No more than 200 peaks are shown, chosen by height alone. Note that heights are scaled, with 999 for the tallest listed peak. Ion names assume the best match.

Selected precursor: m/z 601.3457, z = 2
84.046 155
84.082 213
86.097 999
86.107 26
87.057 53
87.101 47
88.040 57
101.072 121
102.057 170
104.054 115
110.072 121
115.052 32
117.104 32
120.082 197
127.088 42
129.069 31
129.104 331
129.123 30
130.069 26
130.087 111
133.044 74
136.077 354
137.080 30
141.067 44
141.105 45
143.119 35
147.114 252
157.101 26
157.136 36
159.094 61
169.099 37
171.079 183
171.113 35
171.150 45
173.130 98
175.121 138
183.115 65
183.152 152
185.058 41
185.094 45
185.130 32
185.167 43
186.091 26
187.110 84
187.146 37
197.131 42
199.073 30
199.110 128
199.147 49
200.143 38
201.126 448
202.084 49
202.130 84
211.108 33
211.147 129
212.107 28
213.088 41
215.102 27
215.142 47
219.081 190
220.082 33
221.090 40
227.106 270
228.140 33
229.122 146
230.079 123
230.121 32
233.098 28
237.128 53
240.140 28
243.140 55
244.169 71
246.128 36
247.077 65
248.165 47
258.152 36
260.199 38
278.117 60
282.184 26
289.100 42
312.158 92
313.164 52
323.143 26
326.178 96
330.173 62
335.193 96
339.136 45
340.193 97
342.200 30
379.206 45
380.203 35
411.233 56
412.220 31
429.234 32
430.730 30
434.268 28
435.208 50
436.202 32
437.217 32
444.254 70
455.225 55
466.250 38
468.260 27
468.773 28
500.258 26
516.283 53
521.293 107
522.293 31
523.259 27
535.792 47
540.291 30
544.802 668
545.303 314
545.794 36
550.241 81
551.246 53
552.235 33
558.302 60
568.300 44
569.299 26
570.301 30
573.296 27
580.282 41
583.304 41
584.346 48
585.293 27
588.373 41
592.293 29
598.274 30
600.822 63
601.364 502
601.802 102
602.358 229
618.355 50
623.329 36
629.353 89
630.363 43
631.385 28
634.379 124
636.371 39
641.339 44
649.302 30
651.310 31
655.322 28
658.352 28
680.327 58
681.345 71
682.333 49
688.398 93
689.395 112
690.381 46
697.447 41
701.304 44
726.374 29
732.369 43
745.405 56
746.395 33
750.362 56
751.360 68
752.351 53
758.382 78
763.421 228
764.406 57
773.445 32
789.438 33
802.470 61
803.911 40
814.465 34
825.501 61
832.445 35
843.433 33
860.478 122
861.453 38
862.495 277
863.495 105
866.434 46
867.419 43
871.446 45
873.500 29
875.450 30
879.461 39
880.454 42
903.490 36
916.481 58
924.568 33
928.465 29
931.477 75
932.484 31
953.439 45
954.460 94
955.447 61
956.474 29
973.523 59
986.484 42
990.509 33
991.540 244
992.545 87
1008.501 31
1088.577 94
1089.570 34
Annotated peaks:
- 147.114: y1
- 248.165: y2
- 335.193: y3
- 434.268: y4
- 521.293: y5
- 634.379: y6
- 763.421: y7
- 862.495: y8
- 991.540: y9
- 1088.577: y10
- 544.802: y10^2+
- 211.147: b2
- 340.193: b3
- 568.300: b5
- 129.104: y1-H2O
- 130.087: y1-NH3
- 745.405: y7-H2O
- 746.395: y7-NH3
- 973.523: y9-H2O
- 535.792: y10-H2O^2+
- 183.152: a2
- 429.234: int VELS
- 84.046: imm E-H2O
- 84.082: imm K-NH3
- 86.097: imm L/I
- 102.057: imm E
- 87.101: imm L/I 13C
- 522.293: y5 13C
- 545.303: y10^2+ 13C
- 569.299: b5 13C
- 863.495: y8 13C
- 992.545: y9 13C
Peptide call: LPEVELSVSTK (99%)
Chemical formula: C53H92N12O19
Error: +13.9 ppm
Share of listed intensity explained: 35%
Bond coverage: 10 of 10
Protein match: Neuroblast differentiation-associated protein AHNAK (AHNAK, Q09666)
Residues: 5878-5888
Protein's organism: Homo sapiens
Observed mass: 1200.677 Da
Termini: one end was not made by the enzyme

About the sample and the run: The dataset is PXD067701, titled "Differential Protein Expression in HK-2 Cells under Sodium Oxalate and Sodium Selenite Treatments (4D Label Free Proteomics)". Sample organism: Homo sapiens. Conditions of this sample: strain: HK-2; material: cells; treatment: sodium oxalate. Digestion: trypsin. MS/MS on Q Exactive, fragmentation by HCD.